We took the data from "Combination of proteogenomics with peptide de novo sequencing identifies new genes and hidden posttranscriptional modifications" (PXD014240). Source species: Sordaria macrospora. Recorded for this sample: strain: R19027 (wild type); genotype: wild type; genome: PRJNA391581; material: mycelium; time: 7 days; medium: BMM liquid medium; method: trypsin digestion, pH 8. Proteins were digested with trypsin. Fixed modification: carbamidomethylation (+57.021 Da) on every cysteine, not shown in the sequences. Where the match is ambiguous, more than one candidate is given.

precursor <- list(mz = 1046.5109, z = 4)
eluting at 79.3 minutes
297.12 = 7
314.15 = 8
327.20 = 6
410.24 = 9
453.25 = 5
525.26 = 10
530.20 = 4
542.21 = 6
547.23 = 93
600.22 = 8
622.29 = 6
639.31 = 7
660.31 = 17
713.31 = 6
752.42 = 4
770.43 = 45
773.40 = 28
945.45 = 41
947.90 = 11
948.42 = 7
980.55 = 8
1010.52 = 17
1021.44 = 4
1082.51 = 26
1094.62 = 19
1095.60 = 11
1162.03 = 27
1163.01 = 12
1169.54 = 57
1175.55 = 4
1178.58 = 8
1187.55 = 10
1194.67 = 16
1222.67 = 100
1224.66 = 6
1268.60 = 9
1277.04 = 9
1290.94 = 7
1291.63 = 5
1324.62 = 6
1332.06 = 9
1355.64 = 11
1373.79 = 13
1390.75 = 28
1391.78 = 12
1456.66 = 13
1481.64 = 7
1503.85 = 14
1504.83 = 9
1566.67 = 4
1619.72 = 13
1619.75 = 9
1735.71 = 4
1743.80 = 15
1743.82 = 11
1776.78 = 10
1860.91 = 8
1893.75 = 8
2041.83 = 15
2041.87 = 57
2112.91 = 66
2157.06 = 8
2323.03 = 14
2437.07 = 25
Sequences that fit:
* IVNTWRPLNQPALQDNPLAFCDYTSVSHGDLLPCDR	near certain, 99%
Modified residues: only the fixed ones | Error: +2.2 ppm | Matched intensity: 74% | Protein: Methyltransferase (SMACR_07006, A0A8S8ZRQ7) | Taxon: Sordaria macrospora
Assignments:
547.23 y4
660.31 y5
773.40 y6
945.45 y8
1082.51 y9
1169.54 y10
1268.60 y11
1355.64 y12
1456.66 y13
1619.75 y14
947.90 y16²⁺
2041.87 y17
1021.44 y17²⁺
2112.91 y18
2323.03 y20
1162.03 y20²⁺
2437.07 y21
327.20 b3
770.43 b6
980.55 b8
1094.62 b9
1222.67 b10
1390.75 b12
1503.85 b13
752.42 b13²⁺
530.20 y4-NH3
1332.06 y23-NH3²⁺
410.24 b4-H2O
1194.67 a10
453.25 int(PLNQ)
525.26 int(PALQD)
639.31 int(PALQDN)